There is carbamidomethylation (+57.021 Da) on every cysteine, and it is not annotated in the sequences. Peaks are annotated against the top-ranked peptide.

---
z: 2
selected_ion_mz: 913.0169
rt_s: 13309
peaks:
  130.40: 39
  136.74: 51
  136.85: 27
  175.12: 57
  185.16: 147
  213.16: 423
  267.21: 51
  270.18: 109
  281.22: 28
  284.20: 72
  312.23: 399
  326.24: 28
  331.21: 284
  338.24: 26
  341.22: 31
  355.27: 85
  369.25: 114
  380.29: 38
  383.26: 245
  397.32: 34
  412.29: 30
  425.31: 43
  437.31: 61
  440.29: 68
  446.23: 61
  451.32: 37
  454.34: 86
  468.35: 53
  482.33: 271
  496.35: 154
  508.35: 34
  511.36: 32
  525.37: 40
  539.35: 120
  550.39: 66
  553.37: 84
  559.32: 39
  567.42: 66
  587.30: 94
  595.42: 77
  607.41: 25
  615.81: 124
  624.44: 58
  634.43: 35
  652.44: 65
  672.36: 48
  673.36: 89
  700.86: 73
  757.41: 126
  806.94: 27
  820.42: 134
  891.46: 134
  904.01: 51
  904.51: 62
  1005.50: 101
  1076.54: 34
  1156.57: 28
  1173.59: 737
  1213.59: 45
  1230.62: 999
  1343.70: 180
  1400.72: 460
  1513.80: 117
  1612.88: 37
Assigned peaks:
* 1230.62 = y12
* 1173.59 = y11
* 1400.72 = y14
* 213.16 = b2
* 312.23 = b3
* 331.21 = y3
* 482.33 = b5
* 383.26 = internal VLGL
* 1343.70 = y13
* 185.16 = a2
* 891.46 = y8
* 820.42 = y7
* 757.41 = y15++
* 615.81 = y12++
* 1513.80 = y15
* 369.25 = internal VVLG
* 270.18 = internal VLG
* 1005.50 = y9
* 587.30 = y11++
* 673.36 = y6
* 454.34 = a5
* 595.42 = b6
* 700.86 = y14++
* 284.20 = internal LGL
* 567.42 = a6
* 652.44 = b7
* 904.51 = parent-NH3++
* 446.23 = y4
* 624.44 = a7
* 175.12 = y1
* 904.01 = parent-H2O++
* 672.36 = y13++
* 1213.59 = y12-NH3
* 425.31 = b4
* 559.32 = y5
* 1612.88 = y16
* 634.43 = b7-H2O
* 1076.54 = y10
* 341.22 = internal LGLG
* 1156.57 = y11-NH3
* 806.94 = y16++
Likeliest peptide: LVVLGLGPANAFNLDGVR
Probability correct: 0.99
Mods: none
Molecular formula: C83H137N23O23
Calculated mass: 1824.0258 Da
Order not shown by the fragments: L1-V2, G16-V17

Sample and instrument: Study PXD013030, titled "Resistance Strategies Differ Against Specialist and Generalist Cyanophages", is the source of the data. Digested with trypsin. Data were collected with HCD fragmentation on Q Exactive.